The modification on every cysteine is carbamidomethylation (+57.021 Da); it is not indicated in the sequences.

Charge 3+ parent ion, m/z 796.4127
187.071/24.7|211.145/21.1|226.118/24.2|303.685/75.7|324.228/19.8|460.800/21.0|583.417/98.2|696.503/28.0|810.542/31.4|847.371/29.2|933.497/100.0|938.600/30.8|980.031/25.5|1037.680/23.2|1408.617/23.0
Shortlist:
1. LESM[+15.9949]LEQMGEGEVQNLPLIIK - 65%
2. LESMLEQM[+15.9949]GEGEVQNLPLIIK - 25%
Peaks accounted for (top candidate):
187.071 int GE
211.145 int LP
324.228 int LPL
583.417 y5
696.503 y6
810.542 y7
847.371 b7
938.600 y8
1037.680 y9

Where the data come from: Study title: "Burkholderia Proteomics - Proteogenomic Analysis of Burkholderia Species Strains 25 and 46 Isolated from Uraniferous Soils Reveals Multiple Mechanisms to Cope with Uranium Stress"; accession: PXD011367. In terms of species, the sample is from Burkholderia sp. H5.7(2011). Sample details: strain: SRS-46; genome: SAMN08567954; material: cells; treatment: untreated (no uranium); dose: 0 µM uranium; time: 1 day; medium: 4 M medium with 0.04% yeast extract. The peptides come from proteins digested with trypsin. The measurements were made on Q Exactive.